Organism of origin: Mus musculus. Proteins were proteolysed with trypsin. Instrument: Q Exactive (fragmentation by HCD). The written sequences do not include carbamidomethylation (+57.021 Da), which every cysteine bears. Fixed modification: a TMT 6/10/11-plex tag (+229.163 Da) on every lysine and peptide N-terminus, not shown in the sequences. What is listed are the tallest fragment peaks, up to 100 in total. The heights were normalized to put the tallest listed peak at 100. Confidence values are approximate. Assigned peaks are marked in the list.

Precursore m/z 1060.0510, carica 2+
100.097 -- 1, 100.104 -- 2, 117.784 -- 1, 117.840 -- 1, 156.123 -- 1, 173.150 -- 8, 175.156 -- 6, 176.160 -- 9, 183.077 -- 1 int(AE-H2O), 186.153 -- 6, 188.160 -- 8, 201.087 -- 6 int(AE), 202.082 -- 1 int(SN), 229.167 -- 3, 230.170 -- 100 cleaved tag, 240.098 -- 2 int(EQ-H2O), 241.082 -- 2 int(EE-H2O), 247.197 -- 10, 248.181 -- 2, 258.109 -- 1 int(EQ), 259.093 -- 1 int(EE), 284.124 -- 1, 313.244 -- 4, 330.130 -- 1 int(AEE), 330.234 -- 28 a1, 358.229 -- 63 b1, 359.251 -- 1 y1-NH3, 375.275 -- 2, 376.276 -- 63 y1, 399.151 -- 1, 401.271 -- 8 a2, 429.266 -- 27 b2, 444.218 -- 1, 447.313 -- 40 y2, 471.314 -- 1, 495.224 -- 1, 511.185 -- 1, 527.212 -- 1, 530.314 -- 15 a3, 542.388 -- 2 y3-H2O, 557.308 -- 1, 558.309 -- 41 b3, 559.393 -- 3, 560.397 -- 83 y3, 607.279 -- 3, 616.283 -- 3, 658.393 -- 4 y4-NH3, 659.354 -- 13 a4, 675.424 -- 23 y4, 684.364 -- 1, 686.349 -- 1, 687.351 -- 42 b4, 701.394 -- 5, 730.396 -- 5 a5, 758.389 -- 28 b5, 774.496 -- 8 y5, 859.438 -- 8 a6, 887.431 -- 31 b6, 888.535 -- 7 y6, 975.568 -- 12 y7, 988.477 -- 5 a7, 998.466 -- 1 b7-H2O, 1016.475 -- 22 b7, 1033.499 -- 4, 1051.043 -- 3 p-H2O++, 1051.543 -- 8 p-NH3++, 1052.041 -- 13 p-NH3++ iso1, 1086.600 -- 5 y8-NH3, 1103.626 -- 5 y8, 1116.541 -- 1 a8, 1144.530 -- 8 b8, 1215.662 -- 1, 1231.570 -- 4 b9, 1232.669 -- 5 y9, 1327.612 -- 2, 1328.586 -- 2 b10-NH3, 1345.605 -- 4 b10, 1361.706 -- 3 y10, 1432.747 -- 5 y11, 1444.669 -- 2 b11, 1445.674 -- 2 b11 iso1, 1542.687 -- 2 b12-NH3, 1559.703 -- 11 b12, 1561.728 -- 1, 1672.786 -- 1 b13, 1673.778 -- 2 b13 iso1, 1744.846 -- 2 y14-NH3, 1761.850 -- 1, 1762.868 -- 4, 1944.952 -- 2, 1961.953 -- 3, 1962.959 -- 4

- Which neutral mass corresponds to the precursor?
  2118.087 Da, from (m/z − 1.00728) × 2.

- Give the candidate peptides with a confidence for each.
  {"QAEEAEEQSNVN(deam)LAK": "confident, 99%"}

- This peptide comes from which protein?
  Myosin-4 (Myh4, Q5SX39), residues 1885 to 1899 (other genes whose proteins hold it: 1).

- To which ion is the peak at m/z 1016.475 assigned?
  Peak at m/z 1016.475, assigned b7: the first 7 residues (QAEEAEE), charge 1+.

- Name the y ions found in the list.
  y1, y2, y3, y4, y5, y6, y7, y8, y9, y10 and y11.